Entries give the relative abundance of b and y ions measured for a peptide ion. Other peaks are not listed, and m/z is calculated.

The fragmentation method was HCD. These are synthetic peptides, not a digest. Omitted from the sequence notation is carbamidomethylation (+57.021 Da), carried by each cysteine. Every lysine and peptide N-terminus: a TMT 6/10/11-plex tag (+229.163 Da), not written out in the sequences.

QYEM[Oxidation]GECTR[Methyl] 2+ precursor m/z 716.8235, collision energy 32
189.135	529	y1
290.182	90	y2
358.229	999	b1
450.213	430	y3
521.292	280	b2
636.277	220	y5
650.335	529	b3
783.312	90	y6
797.370	80	b4
912.355	110	y7
983.434	280	b6
1075.418	260	y8
1143.465	90	b7
1244.512	130	b8

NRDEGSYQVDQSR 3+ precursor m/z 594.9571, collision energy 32
308.174	222	b3++
372.696	222	b4++
390.210	555	y3
505.237	111	y4
590.283	333	b8++
604.305	222	y5
639.817	111	b9++
697.331	999	b10++
732.363	111	y6
761.360	111	b11++
804.876	111	b12++

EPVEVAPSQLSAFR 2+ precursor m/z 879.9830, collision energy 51
175.119	599	y1
322.187	90	y2
359.213	999	b1
393.224	70	y3
456.266	350	b2
480.257	90	y4
538.298	10	y10++
555.334	260	b3
593.341	40	y5
684.377	699	b4
721.399	20	y6
783.445	150	b5
808.431	20	y7
854.482	70	b6
905.484	40	y8
976.521	20	y9
1075.589	10	y10

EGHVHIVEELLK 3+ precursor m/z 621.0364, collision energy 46
277.150	120	b3++
326.684	20	b4++
359.213	100	b1
376.276	300	y1
395.214	210	b5++
416.234	210	b2
451.756	30	b6++
489.360	180	y2
501.290	10	b7++
553.293	999	b3
602.444	90	y3
652.362	629	b4
731.486	50	y4
789.421	40	b5
860.529	60	y5
959.597	50	y6

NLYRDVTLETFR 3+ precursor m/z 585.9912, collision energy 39
175.119	999	y1
322.187	150	y2
344.213	320	b1
388.734	140	b4++
423.235	470	y3
446.248	559	b5++
457.297	639	b2
495.782	60	b6++
546.306	250	b7++
552.278	340	y4
568.807	30	y9++
602.848	240	b8++
620.361	300	b3
650.338	40	y10++
665.362	310	y5
667.369	549	b9++
706.880	40	y11++
717.893	200	b10++
766.409	450	y6
791.427	130	b11++
865.478	220	y7
980.505	150	y8

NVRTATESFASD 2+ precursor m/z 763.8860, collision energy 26
134.045	10	y1
221.077	120	y2
292.114	40	y3
344.213	30	b1
436.761	10	b6++
439.182	20	y4
443.282	10	b2
501.283	180	b7++
526.214	30	y5
544.799	120	b8++
599.383	20	b3
618.333	400	b9++
653.851	999	b10++
697.367	799	b11++
700.430	10	b4
771.467	20	b5
872.515	20	b6
928.389	10	y9
1001.558	60	b7
1084.491	20	y10
1088.590	60	b8
1183.559	40	y11
1235.658	90	b9
1306.695	80	b10

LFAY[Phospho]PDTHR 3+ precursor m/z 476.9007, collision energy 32
156.593	30	y2++
175.119	150	y1
207.116	140	y3++
312.178	100	y2
313.156	500	y5++
343.254	180	b1
413.226	340	y3
434.671	40	y6++
470.190	10	y7++
490.323	380	b2
528.253	270	y4
561.360	999	b3
625.305	599	y5
804.389	210	b4
868.335	30	y6
1016.469	30	b6

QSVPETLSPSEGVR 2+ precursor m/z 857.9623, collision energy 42
175.119	480	y1
274.187	20	y2
331.209	370	y3
358.229	659	b1
445.261	999	b2
460.251	50	y4
544.329	400	b3
547.283	20	y5
644.336	150	y6
731.368	80	y7
770.425	80	b5
844.452	50	y8
871.472	80	b6
945.500	90	y9
984.556	20	b7
1071.588	20	b8
1074.543	20	y10
1171.595	200	y11
1270.664	30	y12
1357.696	40	y13

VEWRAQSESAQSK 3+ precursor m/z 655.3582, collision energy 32
296.187	90	y3++
329.239	303	b1
331.705	22	y4++
375.221	11	y5++
376.276	382	y1
400.734	337	b4++
436.253	90	b5++
458.281	808	b2
463.308	595	y2
500.282	123	b6++
543.798	123	b7++
591.366	382	y3
608.320	696	b8++
644.361	112	b3
651.836	180	b9++
660.857	45	y10++
662.403	258	y4
687.354	191	b10++
749.435	382	y5
751.383	213	b11++
753.897	999	y11++
794.899	101	b12++
818.418	247	y12++
878.478	56	y6
965.510	67	y7
1164.606	34	y9

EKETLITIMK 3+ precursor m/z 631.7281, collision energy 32
358.739	40	b2++
359.213	50	b1
376.276	310	y1
423.260	210	b3++
473.784	360	b4++
507.316	629	y2
530.326	969	b5++
586.868	999	b6++
620.400	340	y3
637.392	799	b7++
693.934	310	b8++
721.448	789	y4
759.454	130	b9++
767.986	80	y9++
834.532	270	y5
845.513	20	b3
947.616	70	y6
1048.664	60	y7
1059.645	80	b5
1172.729	60	b6
1273.777	30	b7

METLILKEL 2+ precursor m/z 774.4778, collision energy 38
361.211	480	b1
490.253	679	b2
591.301	589	b3
618.402	539	y3
644.409	679	b7++
704.385	999	b4
708.930	709	b8++
731.486	709	y4
817.469	919	b5
844.570	400	y5
930.553	440	b6
957.655	200	y6
1058.702	280	y7
1187.745	320	y8

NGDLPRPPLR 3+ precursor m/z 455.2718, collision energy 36
175.119	420	y1
241.658	50	y4++
288.203	10	y2
319.708	20	y5++
344.213	40	b1
368.235	120	y6++
385.256	80	y3
401.235	90	b2
424.777	719	y7++
441.753	190	b6++
482.309	450	y4
490.280	40	b7++
510.801	30	y9++
516.262	999	b3
538.806	20	b8++
595.348	70	b9++
629.346	180	b4
726.398	10	b5
735.462	10	y6

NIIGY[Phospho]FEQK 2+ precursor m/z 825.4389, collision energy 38
344.213	999	b1
376.276	749	y1
457.297	889	b2
504.334	380	y2
570.381	509	b3
627.403	200	b4
633.377	150	y3
780.445	180	y4
870.432	130	b5
1017.501	70	b6
1023.475	50	y5
1080.496	310	y6
1146.543	100	b7
1193.581	170	y7
1274.602	90	b8
1306.665	60	y8